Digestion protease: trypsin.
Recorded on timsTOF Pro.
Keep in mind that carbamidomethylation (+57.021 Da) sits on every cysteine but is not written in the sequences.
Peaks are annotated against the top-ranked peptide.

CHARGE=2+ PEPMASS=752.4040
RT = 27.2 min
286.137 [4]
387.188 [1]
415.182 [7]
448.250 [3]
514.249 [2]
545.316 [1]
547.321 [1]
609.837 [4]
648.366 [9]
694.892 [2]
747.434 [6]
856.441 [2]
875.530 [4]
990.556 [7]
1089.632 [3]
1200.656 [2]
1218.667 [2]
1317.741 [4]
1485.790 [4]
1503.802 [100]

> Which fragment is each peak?
286.137 b3, 387.188 a4, 415.182 b4, 448.250 y4, 514.249 b5, 545.316 y10++, 547.321 y5, 609.837 y11++, 648.366 y6, 694.892 y13++, 747.434 y7, 856.441 b8, 875.530 y8, 990.556 y9, 1089.632 y10, 1200.656 y11-H2O, 1218.667 y11, 1317.741 y12, 1503.802 p

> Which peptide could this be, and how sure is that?
DAVEVDKVTVTATR
How sure: 99%

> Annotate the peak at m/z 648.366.
mz=648.366; ion=y6; description=the last 6 residues (TVTATR), charge 1+

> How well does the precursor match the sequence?
Theoretical m/z 752.4043; mass error -0.4 ppm.